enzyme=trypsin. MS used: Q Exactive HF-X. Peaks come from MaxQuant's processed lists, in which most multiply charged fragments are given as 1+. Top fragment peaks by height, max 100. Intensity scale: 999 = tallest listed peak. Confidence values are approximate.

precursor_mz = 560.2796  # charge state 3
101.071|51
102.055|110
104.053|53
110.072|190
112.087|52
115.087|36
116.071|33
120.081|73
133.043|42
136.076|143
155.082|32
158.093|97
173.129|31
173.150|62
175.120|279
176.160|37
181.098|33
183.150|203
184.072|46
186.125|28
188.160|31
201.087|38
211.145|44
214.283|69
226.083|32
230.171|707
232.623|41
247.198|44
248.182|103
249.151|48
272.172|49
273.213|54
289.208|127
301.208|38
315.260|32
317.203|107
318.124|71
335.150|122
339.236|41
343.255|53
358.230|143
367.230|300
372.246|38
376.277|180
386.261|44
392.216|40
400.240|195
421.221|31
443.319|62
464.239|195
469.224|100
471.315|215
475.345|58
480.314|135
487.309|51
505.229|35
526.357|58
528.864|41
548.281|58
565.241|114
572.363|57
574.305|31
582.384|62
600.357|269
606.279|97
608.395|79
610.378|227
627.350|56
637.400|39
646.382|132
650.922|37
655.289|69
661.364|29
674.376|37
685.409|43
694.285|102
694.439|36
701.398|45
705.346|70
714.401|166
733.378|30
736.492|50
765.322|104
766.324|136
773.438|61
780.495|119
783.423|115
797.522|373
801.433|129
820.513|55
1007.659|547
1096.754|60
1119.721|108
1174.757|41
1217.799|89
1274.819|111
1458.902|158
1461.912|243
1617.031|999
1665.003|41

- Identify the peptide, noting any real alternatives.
  [TMT6plex]-AGLENSLAETEC[Carbamidomethyl]R
Confidence: 0.95

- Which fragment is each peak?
  102.055	imm E
112.087	imm R-NH3
133.043	imm C(cam)
158.093	y(1)-NH3
175.120	y(1)
230.171	cleaved tag
273.213	a(1)
301.208	b(1)
318.124	y(2)-NH3
335.150	y(2)
358.230	b(2)
443.319	a(3)
471.315	b(3)
565.241	y(4)
572.363	a(4)
600.357	b(4)
694.285	y(5)
714.401	b(5)
765.322	y(6)
773.438	a(6)
783.423	b(6)-H2O
801.433	b(6)